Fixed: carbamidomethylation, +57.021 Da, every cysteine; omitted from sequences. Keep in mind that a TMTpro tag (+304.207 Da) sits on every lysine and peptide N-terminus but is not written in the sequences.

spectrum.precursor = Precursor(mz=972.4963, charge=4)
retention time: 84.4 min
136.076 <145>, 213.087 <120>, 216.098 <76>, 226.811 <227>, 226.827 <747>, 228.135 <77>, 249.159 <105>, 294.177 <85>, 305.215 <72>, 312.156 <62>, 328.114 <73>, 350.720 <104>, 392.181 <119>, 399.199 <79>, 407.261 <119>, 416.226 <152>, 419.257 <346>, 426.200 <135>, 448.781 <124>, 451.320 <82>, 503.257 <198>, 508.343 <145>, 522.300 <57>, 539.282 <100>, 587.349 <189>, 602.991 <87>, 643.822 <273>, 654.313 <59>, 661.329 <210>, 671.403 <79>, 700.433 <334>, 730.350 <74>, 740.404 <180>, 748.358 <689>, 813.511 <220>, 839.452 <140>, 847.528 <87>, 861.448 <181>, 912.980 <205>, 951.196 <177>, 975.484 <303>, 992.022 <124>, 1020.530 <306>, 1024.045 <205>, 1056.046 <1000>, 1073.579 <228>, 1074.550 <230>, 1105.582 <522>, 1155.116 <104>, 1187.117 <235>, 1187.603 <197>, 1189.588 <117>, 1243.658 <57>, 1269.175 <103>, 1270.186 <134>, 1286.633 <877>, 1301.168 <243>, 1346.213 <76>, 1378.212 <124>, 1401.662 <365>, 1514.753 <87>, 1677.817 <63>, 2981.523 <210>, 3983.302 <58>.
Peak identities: 416.226 y4; 503.257 y5 +S; 661.329 y7 +GT; 748.358 y8 +S; 861.448 y9 +I; 975.484 y10 +N; 1074.550 y11 +V; 1189.588 y12 +D; 1286.633 y13 +P; 643.822 y13++; 1401.662 y14 +D; 1514.753 y15 +I; 1677.817 y16 +Y; 419.257 b1 +N; 587.349 b3 +PA; 700.433 b4 +L; 813.511 b5 +I; 740.404 b10++; 839.452 b12++ +PT; 912.980 b13++ +F; 992.022 b15++ +SA; 1020.530 b16++ +G; 1056.046 b17++ +A; 1105.582 b18++ +V; 1187.117 b19++ +Y; 1243.658 b20++ +I; 1301.168 b21++ +D; 399.199 y4-NH3; 730.350 y8-H2O; 213.087 DP internal; 216.098 SAG internal; 228.135 NI internal; 312.156 PDV internal; 328.114 DPD internal; 392.181 YID internal; 426.200 PDVN internal; 539.282 PDVNI internal; 136.076 imm. Y; 305.215 intact tag
Ranking:
  NPALITM(ox)FDRPTFSAGAVYIDPDVNISGTSPSGR | 99%
Mods: oxidation on M7; Elemental formula: C165[13C]7H269N43[15N]2O55S; Calculated mass: 3885.9532 Da; Matched intensity: 71%; Backbone bonds with an ion: 22 of 33; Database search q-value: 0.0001; Observed mass: 3885.956 Da; Stretches of unproven order: P2-A3, T6-R10, P11-T12, S14-A15, G28-T29, P31-R34

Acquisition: Proteins were digested with trypsin. The measurements were made on Orbitrap Fusion Lumos.